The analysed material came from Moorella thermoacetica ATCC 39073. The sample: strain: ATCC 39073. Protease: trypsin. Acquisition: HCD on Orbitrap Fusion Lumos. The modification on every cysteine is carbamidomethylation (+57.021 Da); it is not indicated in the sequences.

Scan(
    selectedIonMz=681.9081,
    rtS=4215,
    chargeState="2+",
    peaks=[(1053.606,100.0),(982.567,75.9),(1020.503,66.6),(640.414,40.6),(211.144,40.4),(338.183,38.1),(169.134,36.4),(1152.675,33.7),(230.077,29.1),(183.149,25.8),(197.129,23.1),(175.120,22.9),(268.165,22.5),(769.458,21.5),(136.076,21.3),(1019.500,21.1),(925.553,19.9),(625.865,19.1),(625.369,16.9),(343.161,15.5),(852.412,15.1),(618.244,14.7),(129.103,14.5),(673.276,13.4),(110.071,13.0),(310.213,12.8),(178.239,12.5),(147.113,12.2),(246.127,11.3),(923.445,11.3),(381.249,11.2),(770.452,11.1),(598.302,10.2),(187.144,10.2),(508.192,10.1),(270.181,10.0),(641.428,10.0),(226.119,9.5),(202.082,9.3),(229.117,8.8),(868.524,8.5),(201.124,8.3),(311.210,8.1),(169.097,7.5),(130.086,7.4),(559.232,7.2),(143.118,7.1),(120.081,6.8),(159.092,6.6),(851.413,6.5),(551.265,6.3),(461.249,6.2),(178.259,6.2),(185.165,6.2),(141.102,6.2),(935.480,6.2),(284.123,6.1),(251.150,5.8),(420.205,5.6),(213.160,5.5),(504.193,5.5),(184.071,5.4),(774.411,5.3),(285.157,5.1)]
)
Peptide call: LPVAGGVEPALLAR
Reliability: confident
Modified residues: none; Molecular formula: C62H107N17O17; Mass error: -1.1 ppm; Explained intensity: 44%; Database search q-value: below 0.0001; Neutral mass: 1361.802 Da
Peak identities:
ion	m/z
y_1	175.120
a_2	183.149
b_2	211.144
internal-PVA	268.165
internal-VAGG	285.157
b_3	310.213
internal-GGVE	343.161
b_4	381.249
y_13^2	625.369
y_6	640.414
y_7	769.458
y_8	868.524
y_9	925.553
y_10	982.567
y_11	1053.606
y_12	1152.675